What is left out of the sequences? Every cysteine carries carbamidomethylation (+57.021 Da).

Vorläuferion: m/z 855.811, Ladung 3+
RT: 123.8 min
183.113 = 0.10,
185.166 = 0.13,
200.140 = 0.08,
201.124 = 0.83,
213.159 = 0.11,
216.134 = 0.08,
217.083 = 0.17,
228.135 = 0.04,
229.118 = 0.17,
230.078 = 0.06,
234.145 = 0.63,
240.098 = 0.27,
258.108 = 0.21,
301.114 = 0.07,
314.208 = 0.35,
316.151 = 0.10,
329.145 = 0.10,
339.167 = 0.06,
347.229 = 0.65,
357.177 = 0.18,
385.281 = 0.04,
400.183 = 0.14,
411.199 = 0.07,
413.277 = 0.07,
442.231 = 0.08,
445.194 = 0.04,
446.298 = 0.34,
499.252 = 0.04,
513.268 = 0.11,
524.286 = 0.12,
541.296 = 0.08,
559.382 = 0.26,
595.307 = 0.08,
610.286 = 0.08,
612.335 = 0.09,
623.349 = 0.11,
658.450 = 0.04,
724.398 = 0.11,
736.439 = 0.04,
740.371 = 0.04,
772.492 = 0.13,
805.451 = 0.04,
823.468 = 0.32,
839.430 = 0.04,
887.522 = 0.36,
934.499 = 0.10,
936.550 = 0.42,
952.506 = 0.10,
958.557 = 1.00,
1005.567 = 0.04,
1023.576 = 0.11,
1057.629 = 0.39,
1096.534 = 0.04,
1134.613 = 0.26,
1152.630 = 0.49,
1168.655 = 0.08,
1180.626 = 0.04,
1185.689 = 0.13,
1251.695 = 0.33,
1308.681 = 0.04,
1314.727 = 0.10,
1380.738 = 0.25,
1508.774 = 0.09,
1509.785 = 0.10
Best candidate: TVLVSSHVLSEVEQVADNVLVLSK
Conf.: 99%
Molecular formula: C113H193N29O38
Calculated monoisotopic mass: 2564.4061 Da
Matched intensity: 88%
Backbone bonds with an ion: 19 of 23
Precursor neutral mass: 2564.411 Da
Order not shown by the fragments: T1-V2, S5-H7, S23-K24
Fragment ions: 183.113 [b2-H2O], 185.166 [VL-CO internal], 200.140 [QV-CO internal], 201.124 [b2], 213.159 [VL internal], 216.134 [y2-H2O], 217.083 [SE internal], 228.135 [QV internal], 229.118 [EV internal], 230.078 [DN internal], 234.145 [y2], 240.098 [EQ-H2O internal], 258.108 [EQ internal], 301.114 [ADN internal], 314.208 [b3], 316.151 [SEV internal], 329.145 [DNV internal], 339.167 [VEQ-H2O internal], 347.229 [y3], 357.177 [VEQ internal], 385.281 [a4], 400.183 [VADN internal], 411.199 [VSSH internal], 413.277 [b4], 442.231 [DNVL internal], 445.194 [SEVE internal], 446.298 [y4], 559.382 [y5], 658.450 [y6], 724.398 [b7], 772.492 [y7], 805.451 [b8-H2O], 823.468 [b8], 887.522 [y8], 936.550 [b9], 958.557 [y9], 1005.567 [b10-H2O], 1023.576 [b10], 1057.629 [y10], 1134.613 [b11-H2O], 1152.630 [b11], 1168.655 [y11-NH3], 1185.689 [y11], 1251.695 [b12], 1314.727 [y12], 1380.738 [b13]

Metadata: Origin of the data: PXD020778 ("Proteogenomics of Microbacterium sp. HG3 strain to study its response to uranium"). The analysed material came from Microbacterium sp. Sample details: strain: HG3. The digest was prepared with trypsin. The spectra were recorded on Q Exactive HF.